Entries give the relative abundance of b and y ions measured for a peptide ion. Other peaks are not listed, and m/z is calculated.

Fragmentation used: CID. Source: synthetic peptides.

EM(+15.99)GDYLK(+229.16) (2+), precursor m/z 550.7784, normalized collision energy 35
277.085 | 200 [b2]
376.276 | 10000 [y1]
412.739 | 100 [y5 2+]
449.134 | 200 [b4]
486.257 | 100 [y6 2+]
489.360 | 5098 [y2]
612.197 | 300 [b5]
652.423 | 1600 [y3]
725.281 | 700 [b6]
767.450 | 200 [y4]
824.472 | 1100 [y5]

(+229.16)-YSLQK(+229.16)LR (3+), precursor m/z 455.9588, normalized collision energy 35
175.119 | 2354 [y1]
288.203 | 392 [y2]
323.234 | 196 [y3 2+]
387.263 | 196 [y4 2+]
393.234 | 784 [b1]
443.805 | 392 [y5 2+]
480.266 | 1960 [b2]
487.321 | 1569 [y6 2+]
539.837 | 10000 [b5 2+]
593.350 | 1765 [b3]
596.379 | 8628 [b6 2+]
721.408 | 588 [b4]

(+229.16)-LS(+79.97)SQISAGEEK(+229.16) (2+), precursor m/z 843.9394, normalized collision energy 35
343.254 | 2500 [b1]
376.276 | 5098 [y1]
425.229 | 300 [y6 2+]
481.771 | 400 [y7 2+]
505.318 | 4600 [y2]
510.253 | 1200 [b2]
545.801 | 100 [y8 2+]
589.317 | 100 [y9 2+]
597.285 | 500 [b3]
634.361 | 1100 [y3]
672.816 | 400 [y10 2+]
691.382 | 8101 [y4]
725.343 | 4099 [b4]
762.419 | 5298 [y5]
849.452 | 6001 [y6]
925.459 | 200 [b6]
962.536 | 5498 [y7]
996.496 | 900 [b7]
1053.518 | 400 [b8]
1090.594 | 2500 [y8]
1177.626 | 10000 [y9]
1182.561 | 1899 [b9]
1311.603 | 2100 [b10]
1344.625 | 1000 [y10]

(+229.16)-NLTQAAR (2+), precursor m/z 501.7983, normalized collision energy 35
175.119 | 6001 [y1]
223.130 | 100 [y4 2+]
246.156 | 700 [y2]
273.653 | 300 [y5 2+]
317.193 | 2300 [y3]
330.195 | 400 [y6 2+]
344.213 | 4900 [b1]
445.252 | 1500 [y4]
457.297 | 4800 [b2]
546.299 | 3601 [y5]
558.345 | 3601 [b3]
659.383 | 4600 [y6]
686.403 | 7598 [b4]
757.441 | 9702 [b5]
828.478 | 10000 [b6]

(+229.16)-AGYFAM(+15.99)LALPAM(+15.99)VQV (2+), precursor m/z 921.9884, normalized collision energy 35
660.339 | 6401 [y6]
739.398 | 100 [b5]
773.423 | 1400 [y7]
844.460 | 300 [y8]
886.433 | 200 [b6]
957.544 | 100 [y9]
999.517 | 400 [b7]
1070.554 | 1700 [b8]
1183.638 | 10000 [b9]
1351.728 | 100 [b11]
1498.764 | 200 [b12]
1597.832 | 400 [b13]

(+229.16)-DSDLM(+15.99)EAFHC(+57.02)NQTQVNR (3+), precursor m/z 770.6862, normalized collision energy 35
388.230 | 1000 [y3]
516.289 | 1000 [y4]
547.256 | 6001 [b3]
617.337 | 3000 [y5]
646.295 | 3000 [b9 2+]
660.340 | 3000 [b4]
687.820 | 3000 [y11 2+]
726.310 | 3000 [b10 2+]
745.395 | 2000 [y6]
752.341 | 2000 [y12 2+]
807.376 | 1000 [b5]
847.361 | 2000 [b12 2+]
859.438 | 5000 [y7]
882.401 | 3999 [y14 2+]
936.418 | 2000 [b6]
961.914 | 1000 [b14 2+]
1007.455 | 3000 [b7]
1011.448 | 2000 [b15 2+]
1019.469 | 10000 [y8]
1068.470 | 3000 [b16 2+]
1154.524 | 3999 [b8]
1156.528 | 3999 [y9]
1303.596 | 1000 [y10]

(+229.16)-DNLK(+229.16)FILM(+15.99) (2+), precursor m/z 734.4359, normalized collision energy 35
279.137 | 200 [y2]
345.197 | 800 [b1]
459.240 | 300 [b2]
465.295 | 1100 [b4 2+]
538.829 | 2000 [b5 2+]
539.290 | 1400 [y4]
572.324 | 400 [b3]
595.371 | 10000 [b6 2+]
651.913 | 8101 [b7 2+]
896.548 | 300 [y5]
929.582 | 300 [b4]
1009.632 | 100 [y6]
1076.651 | 300 [b5]
1123.675 | 500 [y7]
1189.734 | 500 [b6]
1302.819 | 200 [b7]

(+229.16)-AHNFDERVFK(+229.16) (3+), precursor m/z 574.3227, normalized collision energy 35
376.276 | 200 [y1]
389.760 | 700 [y4 2+]
407.706 | 100 [b5 2+]
454.282 | 10000 [y5 2+]
523.344 | 300 [y2]
550.278 | 200 [b7 2+]
552.309 | 300 [b3]
622.413 | 300 [y3]
710.880 | 200 [y9 2+]
814.405 | 3301 [b5]

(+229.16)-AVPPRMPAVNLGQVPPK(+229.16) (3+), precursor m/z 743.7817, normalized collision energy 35
285.694 | 800 [y3 2+]
301.207 | 1000 [b1]
335.228 | 100 [y4 2+]
375.745 | 400 [b5 2+]
376.276 | 3201 [y1]
400.276 | 1000 [b2]
441.265 | 100 [b6 2+]
473.328 | 1200 [y2]
484.311 | 100 [y7 2+]
489.791 | 300 [b7 2+]
497.328 | 100 [b3]
525.310 | 100 [b8 2+]
541.332 | 200 [y8 2+]
570.381 | 6499 [y3]
574.844 | 500 [b9 2+]
590.866 | 200 [y9 2+]
594.381 | 200 [b4]
669.450 | 1801 [y4]
674.911 | 700 [y11 2+]
688.408 | 1100 [b11 2+]
716.918 | 1400 [b12 2+]
750.482 | 100 [b5]
780.948 | 5098 [b13 2+]
797.508 | 200 [y5]
818.482 | 200 [y13 2+]
830.482 | 10000 [b14 2+]
854.530 | 600 [y6]
867.008 | 300 [y14 2+]
879.008 | 300 [b15 2+]
881.523 | 200 [b6]
915.535 | 3401 [y15 2+]
927.535 | 500 [b16 2+]
965.069 | 900 [y16 2+]
967.614 | 300 [y7]
1148.681 | 100 [b9]
1251.762 | 100 [y10]
1262.724 | 100 [b10]
1432.830 | 200 [b12]
1560.888 | 200 [b13]
1659.957 | 300 [b14]

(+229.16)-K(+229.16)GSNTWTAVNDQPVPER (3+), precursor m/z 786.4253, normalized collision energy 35
401.214 | 1466 [y3]
423.266 | 267 [b4 2+]
473.790 | 933 [b5 2+]
500.283 | 133 [y4]
527.270 | 133 [y9 2+]
566.829 | 1333 [b6 2+]
587.428 | 267 [b1]
597.336 | 1733 [y5]
613.312 | 133 [y11 2+]
617.353 | 2666 [b7 2+]
644.450 | 533 [b2]
652.872 | 3601 [b8 2+]
702.406 | 3467 [b9 2+]
725.394 | 3333 [y6]
731.482 | 267 [b3]
756.876 | 933 [y13 2+]
759.427 | 3201 [b10 2+]
816.941 | 10000 [b11 2+]
840.421 | 533 [y7]
845.525 | 267 [b4]
857.413 | 133 [y15 2+]
880.970 | 2800 [b12 2+]
885.924 | 133 [y16 2+]
929.497 | 267 [b13 2+]
946.572 | 267 [b5]
954.464 | 1466 [y8]
979.031 | 2800 [b14 2+]
1053.532 | 933 [y9]
1092.078 | 533 [b16 2+]
1124.569 | 1067 [y10]
1132.651 | 267 [b6]
1225.617 | 667 [y11]
1304.736 | 133 [b8]
1411.696 | 133 [y12]

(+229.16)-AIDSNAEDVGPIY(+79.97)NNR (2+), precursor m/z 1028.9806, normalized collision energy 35
301.207 | 400 [b1]
403.205 | 200 [y3]
414.291 | 1000 [b2]
529.318 | 6899 [b3]
616.350 | 500 [b4]
628.769 | 200 [y10 2+]
646.234 | 700 [y4]
730.393 | 1400 [b5]
759.319 | 200 [y5]
801.430 | 1500 [b6]
822.339 | 100 [y14 2+]
856.371 | 2000 [y6]
913.393 | 5698 [y7]
930.473 | 3601 [b7]
1012.461 | 8799 [y8]
1045.500 | 10000 [b8]
1127.488 | 3000 [y9]
1144.568 | 5000 [b9]
1201.590 | 2000 [b10]
1256.531 | 300 [y10]
1327.568 | 900 [y11]
1411.727 | 1000 [b12]
1441.611 | 300 [y12]
1528.643 | 4900 [y13]
1643.670 | 800 [y14]
1654.756 | 300 [b13]
1756.754 | 400 [y15]
1768.799 | 200 [b14]
1882.842 | 300 [b15]